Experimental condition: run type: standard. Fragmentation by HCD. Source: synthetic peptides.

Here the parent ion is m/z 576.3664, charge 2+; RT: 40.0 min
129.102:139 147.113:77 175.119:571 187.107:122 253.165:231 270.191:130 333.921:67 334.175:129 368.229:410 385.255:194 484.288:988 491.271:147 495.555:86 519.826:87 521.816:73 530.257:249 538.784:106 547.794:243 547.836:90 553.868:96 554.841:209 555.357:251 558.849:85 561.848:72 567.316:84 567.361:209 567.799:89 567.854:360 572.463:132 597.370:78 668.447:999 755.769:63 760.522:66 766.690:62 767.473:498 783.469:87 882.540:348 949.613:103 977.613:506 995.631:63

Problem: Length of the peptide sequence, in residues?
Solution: It contains 10 residues.

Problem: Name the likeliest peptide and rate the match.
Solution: LRVDIAVPLR
Probability correct: 99%

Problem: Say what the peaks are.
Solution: 175.119: y1 | 253.165: b2-17 | 270.191: b2 | 368.229: y3-17 | 385.255: y3 | 484.288: b4 | 519.826: y9(2+) | 555.357: y5 | 567.361: precursor-18(2+) | 567.854: precursor-17(2+) | 597.370: b5 | 668.447: y6 | 767.473: b7 | 783.469: y7 | 882.540: y8 | 949.613: a9 | 977.613: b9